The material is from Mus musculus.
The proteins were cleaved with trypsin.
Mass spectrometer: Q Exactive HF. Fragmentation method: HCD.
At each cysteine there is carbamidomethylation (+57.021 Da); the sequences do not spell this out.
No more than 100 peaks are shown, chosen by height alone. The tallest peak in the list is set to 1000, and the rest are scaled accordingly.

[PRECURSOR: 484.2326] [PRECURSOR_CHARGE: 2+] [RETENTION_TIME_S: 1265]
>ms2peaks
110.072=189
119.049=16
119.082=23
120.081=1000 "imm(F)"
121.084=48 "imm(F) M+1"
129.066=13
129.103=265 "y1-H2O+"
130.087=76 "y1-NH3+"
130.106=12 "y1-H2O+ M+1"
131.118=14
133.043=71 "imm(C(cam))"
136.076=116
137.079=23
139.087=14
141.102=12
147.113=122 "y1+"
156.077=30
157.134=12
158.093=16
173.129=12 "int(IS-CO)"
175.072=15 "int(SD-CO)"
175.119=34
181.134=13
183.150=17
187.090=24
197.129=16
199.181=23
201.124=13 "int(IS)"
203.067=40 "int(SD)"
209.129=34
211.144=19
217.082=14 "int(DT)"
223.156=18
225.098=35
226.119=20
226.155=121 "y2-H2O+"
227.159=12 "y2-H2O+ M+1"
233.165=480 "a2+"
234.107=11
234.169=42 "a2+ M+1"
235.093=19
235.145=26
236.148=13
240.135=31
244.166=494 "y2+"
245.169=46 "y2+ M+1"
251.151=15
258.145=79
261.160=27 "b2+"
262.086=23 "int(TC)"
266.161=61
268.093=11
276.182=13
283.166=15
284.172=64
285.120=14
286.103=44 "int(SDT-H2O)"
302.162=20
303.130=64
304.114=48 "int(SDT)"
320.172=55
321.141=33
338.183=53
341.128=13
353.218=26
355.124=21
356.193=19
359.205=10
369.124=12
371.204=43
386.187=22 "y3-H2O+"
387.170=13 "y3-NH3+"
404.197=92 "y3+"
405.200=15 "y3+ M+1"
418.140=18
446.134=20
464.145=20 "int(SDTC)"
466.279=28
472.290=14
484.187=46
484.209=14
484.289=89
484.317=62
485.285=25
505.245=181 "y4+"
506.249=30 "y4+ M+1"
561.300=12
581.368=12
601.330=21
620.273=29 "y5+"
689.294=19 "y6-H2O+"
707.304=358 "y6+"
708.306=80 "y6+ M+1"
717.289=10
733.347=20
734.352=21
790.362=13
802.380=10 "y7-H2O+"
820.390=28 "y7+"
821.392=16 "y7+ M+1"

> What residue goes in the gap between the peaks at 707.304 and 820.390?
For a gap of 113.086, the match is leucine or isoleucine (L/I), with residue mass 113.084.

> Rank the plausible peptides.
FISDTCPK, very high